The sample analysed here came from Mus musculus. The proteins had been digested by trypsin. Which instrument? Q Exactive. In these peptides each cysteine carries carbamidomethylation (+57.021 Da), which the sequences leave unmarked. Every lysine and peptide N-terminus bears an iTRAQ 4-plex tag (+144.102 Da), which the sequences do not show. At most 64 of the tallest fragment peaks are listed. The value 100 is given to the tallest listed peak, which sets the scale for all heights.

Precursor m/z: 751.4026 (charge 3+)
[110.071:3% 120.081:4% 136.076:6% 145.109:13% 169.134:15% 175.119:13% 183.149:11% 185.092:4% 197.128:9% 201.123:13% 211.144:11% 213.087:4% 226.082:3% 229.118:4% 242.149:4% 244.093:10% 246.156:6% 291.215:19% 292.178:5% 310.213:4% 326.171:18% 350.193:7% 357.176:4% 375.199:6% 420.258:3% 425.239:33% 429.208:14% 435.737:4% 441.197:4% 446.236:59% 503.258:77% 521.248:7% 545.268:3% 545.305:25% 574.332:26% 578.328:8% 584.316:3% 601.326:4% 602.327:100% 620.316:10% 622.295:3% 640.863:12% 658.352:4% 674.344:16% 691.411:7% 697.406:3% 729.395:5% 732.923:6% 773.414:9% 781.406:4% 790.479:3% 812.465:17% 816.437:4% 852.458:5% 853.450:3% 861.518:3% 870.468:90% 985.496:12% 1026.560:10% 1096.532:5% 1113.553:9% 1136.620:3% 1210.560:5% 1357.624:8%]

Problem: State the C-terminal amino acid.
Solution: It is arginine (R).

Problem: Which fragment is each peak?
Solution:
mz,ion
175.119,y1
545.305,y5
674.344,y6
773.414,y7
870.468,y8
435.737,y8++
985.496,y9
1113.553,y10
246.156,b1
375.199,b2
446.236,b3
503.258,b4
602.327,b5
812.465,b7
1026.560,b9
429.208,y4-NH3
852.458,y8-H2O
1096.532,y10-NH3
584.316,b5-H2O
574.332,a5
169.134,internal-VP-CO
183.149,internal-PL-CO
185.092,internal-PS
197.128,internal-VP
201.123,internal-DI-CO
211.144,internal-PL
213.087,internal-DP
229.118,internal-DI
242.149,internal-IQ
244.093,internal-QD
310.213,internal-VPL
326.171,internal-PVE
357.176,internal-DIQ
425.239,internal-PLVD
441.197,internal-DPVE
145.109,whole tag

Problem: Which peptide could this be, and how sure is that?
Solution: TEAGVPLVDIQDPVEVPSSR
Confidence in the match: 99%

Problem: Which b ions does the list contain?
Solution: b1, b2, b3, b4, b5, b7 and b9.